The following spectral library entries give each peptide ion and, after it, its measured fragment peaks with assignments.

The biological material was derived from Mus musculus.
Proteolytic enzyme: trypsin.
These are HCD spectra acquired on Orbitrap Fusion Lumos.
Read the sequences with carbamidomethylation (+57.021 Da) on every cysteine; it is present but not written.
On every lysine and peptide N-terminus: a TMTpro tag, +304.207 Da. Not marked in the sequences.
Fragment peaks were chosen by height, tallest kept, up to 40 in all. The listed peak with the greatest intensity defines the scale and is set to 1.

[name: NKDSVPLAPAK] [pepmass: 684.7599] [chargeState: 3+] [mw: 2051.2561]
m/z,relative abundance,Annotation
173.128,0.06,
178.256,0.07,
183.149,0.08,PL-CO internal
211.144,0.10,PL internal
230.170,0.18,
282.181,0.09,PLA internal
305.214,0.10,whole tag
310.209,0.15,y3 2+
359.028,0.06,
388.289,0.06,
404.283,0.07,
419.260,0.05,b1
449.215,0.06,
451.320,0.36,y1
483.797,0.27,b3 2+
522.357,0.16,y2
527.313,0.48,b4 2+
562.350,0.05,
562.850,0.43,
567.843,0.07,b5-H2O 2+
576.344,0.06,
576.847,0.72,b5 2+
619.410,1.00,y3
625.374,0.12,b6 2+
667.919,0.07,
681.916,0.27,b7 2+
690.447,0.33,y4
717.434,0.17,b8 2+
900.585,0.43,y6
946.564,0.08,
948.076,0.09,
948.575,0.13,b3-H2O
949.579,0.18,
964.558,0.05,
966.584,0.09,b3
996.568,0.05,
997.572,0.07,
1053.620,0.11,b4
1124.693,0.09,a5
1152.687,0.16,b5
P(correct): 99%